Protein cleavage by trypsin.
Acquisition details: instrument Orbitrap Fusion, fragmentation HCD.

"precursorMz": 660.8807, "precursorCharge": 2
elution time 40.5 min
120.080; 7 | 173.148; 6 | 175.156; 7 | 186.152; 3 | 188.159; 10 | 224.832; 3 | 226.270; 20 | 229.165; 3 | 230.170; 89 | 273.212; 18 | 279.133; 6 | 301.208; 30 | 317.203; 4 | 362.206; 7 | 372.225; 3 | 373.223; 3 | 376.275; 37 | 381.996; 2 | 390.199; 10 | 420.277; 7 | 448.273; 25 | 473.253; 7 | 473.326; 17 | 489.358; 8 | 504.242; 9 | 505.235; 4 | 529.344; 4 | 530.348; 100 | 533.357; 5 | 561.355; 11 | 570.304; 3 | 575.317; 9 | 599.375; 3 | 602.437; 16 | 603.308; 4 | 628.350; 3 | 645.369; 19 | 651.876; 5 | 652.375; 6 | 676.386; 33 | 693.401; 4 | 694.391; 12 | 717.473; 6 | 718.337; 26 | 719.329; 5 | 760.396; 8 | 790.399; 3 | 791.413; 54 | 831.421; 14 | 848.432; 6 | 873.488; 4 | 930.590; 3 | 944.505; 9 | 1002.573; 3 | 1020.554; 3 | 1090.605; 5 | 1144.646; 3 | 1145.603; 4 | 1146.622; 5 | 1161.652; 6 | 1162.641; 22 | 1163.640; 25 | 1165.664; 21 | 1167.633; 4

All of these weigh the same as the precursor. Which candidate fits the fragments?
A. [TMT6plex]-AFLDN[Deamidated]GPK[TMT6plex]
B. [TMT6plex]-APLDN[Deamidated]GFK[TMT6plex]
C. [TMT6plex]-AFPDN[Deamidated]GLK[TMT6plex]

Option A. A count of matched b and y ions gives 13 for A, 3 for B and 6 for C.

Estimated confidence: 0.99
Peak annotations: 120.080 immonium F, 230.170 cleaved tag, 273.212 a1, 301.208 b1, 376.275 y1, 420.277 a2, 448.273 b2, 473.326 y2, 530.348 y3, 533.357 a3, 561.355 b3, 628.350 y4-NH3, 645.369 y4, 651.876 prec-H2O²⁺, 652.375 prec-H2O²⁺+i, 676.386 b4, 760.396 y5, 791.413 b5, 848.432 b6, 873.488 y6, 1020.554 y7